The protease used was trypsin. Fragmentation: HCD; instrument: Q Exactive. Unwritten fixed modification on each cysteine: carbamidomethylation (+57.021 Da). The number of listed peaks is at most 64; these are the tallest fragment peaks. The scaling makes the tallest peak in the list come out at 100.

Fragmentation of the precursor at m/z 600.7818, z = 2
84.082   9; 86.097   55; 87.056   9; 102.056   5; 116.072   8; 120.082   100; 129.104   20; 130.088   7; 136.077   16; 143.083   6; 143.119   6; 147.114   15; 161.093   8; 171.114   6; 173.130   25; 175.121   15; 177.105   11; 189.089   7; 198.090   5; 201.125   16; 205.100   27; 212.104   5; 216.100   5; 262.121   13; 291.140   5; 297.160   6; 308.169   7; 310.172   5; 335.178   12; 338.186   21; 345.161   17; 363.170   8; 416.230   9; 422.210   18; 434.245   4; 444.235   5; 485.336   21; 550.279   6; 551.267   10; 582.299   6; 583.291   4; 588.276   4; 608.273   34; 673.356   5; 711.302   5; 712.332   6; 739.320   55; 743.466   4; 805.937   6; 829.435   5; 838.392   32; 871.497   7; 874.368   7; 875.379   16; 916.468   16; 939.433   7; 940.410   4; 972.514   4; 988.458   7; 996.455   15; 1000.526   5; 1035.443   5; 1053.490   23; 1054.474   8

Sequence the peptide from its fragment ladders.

With a charge of 2+, the precursor at m/z 600.7818 amounts to 1199.549 Da as a neutral molecule.

The y ions, taken from the C-terminus, build up from water plus a proton (19.018):
y1 147.114: +128.096 = K
y3 335.178: +188.064 = a gap, perhaps G + M, or S + T
y4 422.210: +87.032 = S
y 608.273: +186.063 = a gap, perhaps W, or A + D, or E + G
y 739.320: +131.047 = M
y 838.392: +99.072 = V
y 939.433: +101.041 = T
y 996.455: +57.022 = G
y 1053.490: +57.035 = G
Step from the final y ion to the whole peptide (MH+): 147.07 = F

b series from the N-terminal end, starting value H+ (1.007):
b2 205.100: +204.093 = a gap, perhaps F + G
b3 262.121: +57.021 = G
b4 363.170: +101.049 = T

These singly charged ions give only part of the sequence: FGGTVM<186.063>S<188.064>K.

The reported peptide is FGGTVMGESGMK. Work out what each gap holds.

186.063 Da is GE, whose residues add up to 186.064.
188.064 Da is GM, whose residues add up to 188.062.
The peptide's calculated mass is 1199.531 Da.

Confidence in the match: very high
What each peak is: y1 (147.114) | y3 (335.178) | y4 (422.210) | y6 (608.273) | y7 (739.320) | y8 (838.392) | y9 (939.433) | y10 (996.455) | y11 (1053.490) | b2 (205.100) | b3 (262.121) | b4 (363.170) | y1-18 (129.104) | y1-17 (130.088) | b4-18 (345.161) | b5-18 (444.235) | a2 (177.105) | TV-28 internal (173.130) | GGT-18 internal (198.090) | TV internal (201.125) | GGT internal (216.100) | Imm-K-17 (84.082) | Imm-E (102.056) | Imm-F (120.082)